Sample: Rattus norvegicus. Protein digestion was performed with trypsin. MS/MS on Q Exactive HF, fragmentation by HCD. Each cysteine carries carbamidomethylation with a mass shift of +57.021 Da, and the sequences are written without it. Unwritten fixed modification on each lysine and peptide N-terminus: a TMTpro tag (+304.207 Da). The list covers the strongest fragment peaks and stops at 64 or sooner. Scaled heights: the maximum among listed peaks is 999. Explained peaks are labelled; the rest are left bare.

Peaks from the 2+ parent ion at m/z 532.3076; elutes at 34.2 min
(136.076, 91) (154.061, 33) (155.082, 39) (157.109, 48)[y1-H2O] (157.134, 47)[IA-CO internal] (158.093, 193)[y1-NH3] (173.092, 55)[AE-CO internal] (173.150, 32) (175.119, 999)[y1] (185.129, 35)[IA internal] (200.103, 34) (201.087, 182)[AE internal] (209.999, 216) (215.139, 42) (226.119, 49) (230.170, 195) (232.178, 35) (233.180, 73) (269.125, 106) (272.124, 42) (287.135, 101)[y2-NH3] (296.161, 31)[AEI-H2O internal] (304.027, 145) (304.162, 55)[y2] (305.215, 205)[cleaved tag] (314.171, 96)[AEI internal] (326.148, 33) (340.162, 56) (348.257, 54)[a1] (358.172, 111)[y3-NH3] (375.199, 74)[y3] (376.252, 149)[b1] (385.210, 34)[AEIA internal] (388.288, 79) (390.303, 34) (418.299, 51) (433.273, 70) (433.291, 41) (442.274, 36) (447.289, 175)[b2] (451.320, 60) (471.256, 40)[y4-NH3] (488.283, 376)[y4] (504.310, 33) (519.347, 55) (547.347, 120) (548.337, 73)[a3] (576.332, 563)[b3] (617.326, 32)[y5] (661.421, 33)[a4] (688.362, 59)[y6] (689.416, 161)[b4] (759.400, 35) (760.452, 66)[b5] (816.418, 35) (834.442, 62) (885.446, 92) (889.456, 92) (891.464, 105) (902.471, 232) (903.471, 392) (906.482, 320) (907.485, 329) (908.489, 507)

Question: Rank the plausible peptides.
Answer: AAEIAER, probability 0.99

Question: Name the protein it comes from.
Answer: Alanine--glyoxylate aminotransferase (Agxt, P09139), residues 134 to 140 (shared; other genes: 1).

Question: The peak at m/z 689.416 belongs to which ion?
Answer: The peak at m/z 689.416 comes from b4, that is, the first 4 residues (AAEI), charge 1+.